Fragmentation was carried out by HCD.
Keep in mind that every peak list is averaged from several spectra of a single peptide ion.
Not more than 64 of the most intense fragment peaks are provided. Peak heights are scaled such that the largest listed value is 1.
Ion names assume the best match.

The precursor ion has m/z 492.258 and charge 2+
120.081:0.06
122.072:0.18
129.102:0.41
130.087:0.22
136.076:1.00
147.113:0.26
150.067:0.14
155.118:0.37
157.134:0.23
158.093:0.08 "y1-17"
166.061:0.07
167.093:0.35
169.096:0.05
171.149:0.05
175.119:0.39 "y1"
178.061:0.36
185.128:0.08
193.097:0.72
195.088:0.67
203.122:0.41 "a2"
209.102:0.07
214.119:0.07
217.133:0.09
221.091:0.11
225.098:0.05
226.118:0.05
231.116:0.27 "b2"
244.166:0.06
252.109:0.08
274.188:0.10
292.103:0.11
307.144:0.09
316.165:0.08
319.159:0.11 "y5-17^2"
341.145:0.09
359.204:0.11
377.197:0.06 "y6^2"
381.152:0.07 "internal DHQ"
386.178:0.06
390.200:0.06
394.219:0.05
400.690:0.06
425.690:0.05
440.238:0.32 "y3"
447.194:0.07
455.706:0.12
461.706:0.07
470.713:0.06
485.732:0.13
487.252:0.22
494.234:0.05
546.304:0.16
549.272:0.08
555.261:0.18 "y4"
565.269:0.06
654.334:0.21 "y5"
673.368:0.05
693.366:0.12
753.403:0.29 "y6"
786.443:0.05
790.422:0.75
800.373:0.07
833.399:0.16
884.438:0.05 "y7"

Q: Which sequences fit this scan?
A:
- VMVVDHQR (firm, 99%)

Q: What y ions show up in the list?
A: y1, y3, y4, y5, y6 and y7.

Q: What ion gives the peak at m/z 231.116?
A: For m/z 231.116, the assignment is b2: the first 2 residues (VM), charge 1+.

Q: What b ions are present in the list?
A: b2.

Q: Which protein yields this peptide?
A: NADH-quinone oxidoreductase subunit G (nuoG, P33602), residues 590 to 597.